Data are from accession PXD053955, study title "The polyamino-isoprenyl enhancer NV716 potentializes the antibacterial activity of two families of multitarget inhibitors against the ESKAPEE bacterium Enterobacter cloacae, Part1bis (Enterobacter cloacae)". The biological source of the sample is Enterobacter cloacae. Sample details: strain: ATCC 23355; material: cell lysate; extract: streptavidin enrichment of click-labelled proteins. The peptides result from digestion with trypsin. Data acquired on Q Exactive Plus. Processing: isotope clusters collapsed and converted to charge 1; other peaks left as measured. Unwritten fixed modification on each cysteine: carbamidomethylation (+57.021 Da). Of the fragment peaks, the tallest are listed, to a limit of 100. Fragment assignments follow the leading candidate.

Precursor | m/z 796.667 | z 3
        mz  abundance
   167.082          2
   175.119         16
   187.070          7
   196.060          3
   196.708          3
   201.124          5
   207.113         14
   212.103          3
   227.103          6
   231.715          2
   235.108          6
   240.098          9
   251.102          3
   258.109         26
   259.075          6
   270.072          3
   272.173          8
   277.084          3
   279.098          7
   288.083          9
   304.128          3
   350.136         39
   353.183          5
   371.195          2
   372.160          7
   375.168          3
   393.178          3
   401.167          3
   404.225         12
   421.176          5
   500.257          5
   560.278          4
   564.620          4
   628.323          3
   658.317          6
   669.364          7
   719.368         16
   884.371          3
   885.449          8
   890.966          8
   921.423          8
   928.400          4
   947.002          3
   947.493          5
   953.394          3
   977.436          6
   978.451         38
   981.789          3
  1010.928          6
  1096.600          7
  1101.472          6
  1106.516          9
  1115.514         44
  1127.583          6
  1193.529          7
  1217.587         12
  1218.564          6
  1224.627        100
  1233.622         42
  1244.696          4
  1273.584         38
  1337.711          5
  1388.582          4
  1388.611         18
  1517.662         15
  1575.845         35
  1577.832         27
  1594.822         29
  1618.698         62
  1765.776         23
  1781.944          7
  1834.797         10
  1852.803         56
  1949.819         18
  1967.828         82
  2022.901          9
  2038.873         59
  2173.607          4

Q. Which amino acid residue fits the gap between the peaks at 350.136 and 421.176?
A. Gap of 71.040 observed, consistent with residue mass 71.037 for alanine (A).

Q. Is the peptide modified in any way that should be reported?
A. Modified: yes (deamidation on N10).

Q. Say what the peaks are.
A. 175.119 is y1+, 187.070 is b2+, 207.113 is int. YA-CO, 235.108 is int. YA, 251.102 is int. DY-CO, 279.098 is int. DY, 350.136 is b3+, 393.178 is a4+, 404.225 is y4+, 421.176 is b4+, 719.368 is y7+, 921.423 is y9+, 978.451 is y10+, 1010.928 is y20-H2O++, 1101.472 is y21++, 1115.514 is y11+, 1273.584 is y13+, 1388.611 is y14+, 1517.662 is y15+, 1618.698 is y16+, 1765.776 is y17+, 1834.797 is y18-H2O+, 1852.803 is y18+, 1949.819 is y19-H2O+, 1967.828 is y19+, 2038.873 is y20+

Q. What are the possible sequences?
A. ADYADSFTEN[Deamidated]GTHGSDSVESAAR - secure, 99%

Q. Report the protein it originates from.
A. Nucleoside diphosphate kinase (ndk, A0A4Q2ECW4), residues 105 to 127.

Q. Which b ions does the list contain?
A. b2, b3 and b4.